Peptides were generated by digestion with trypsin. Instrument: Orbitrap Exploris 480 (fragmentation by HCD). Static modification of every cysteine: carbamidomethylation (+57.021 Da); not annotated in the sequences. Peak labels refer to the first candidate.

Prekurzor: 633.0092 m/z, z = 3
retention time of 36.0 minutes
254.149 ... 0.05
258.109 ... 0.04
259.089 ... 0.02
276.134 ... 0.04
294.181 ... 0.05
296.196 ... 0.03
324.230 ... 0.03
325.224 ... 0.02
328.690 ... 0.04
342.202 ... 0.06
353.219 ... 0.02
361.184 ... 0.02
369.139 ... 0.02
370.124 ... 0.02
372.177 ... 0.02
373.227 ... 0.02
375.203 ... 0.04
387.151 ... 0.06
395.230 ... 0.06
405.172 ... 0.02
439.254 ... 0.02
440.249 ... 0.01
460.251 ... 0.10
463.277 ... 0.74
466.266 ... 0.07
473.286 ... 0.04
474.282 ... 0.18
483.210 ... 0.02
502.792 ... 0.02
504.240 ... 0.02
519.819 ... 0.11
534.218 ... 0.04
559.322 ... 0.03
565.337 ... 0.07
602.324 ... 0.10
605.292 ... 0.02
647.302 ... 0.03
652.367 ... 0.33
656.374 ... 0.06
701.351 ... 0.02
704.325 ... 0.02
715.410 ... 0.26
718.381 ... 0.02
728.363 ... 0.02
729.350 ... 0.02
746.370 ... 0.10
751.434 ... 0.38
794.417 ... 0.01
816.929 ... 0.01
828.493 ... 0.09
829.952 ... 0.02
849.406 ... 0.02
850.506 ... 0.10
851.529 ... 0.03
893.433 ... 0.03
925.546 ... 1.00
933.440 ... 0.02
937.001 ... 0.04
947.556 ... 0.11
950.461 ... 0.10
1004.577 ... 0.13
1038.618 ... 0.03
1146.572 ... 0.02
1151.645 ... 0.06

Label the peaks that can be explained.
294.18,y2
395.23,y3
466.27,y4
565.34,y5
652.37,y6
751.43,y7
850.51,y8
947.56,y9
474.28,y9^2+
1004.58,y10
502.79,y10^2+
1151.65,y11
375.20,b3
504.24,b4
746.37,b6
893.43,b7
950.46,b8
1146.57,b10
816.93,y15-18^2+
728.36,b6-18
729.35,b6-17
933.44,b8-17
718.38,a6
254.15,internal GPV
296.20,internal PVV
353.22,internal GPVV
369.14,internal QEE-18
372.18,internal EEI
387.15,internal QEE
534.22,internal FQEE

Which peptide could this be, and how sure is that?
VFQEEIFGPVVSVATFK
Estimated confidence: 99%
Another precursor seems to contribute: DLLPILEQVAR, charge 2, m/z 633.87; its peaks: b3 342.20, b4 439.25, y4 473.29, y5 602.32, y6 715.41, y7 828.49, y8 925.55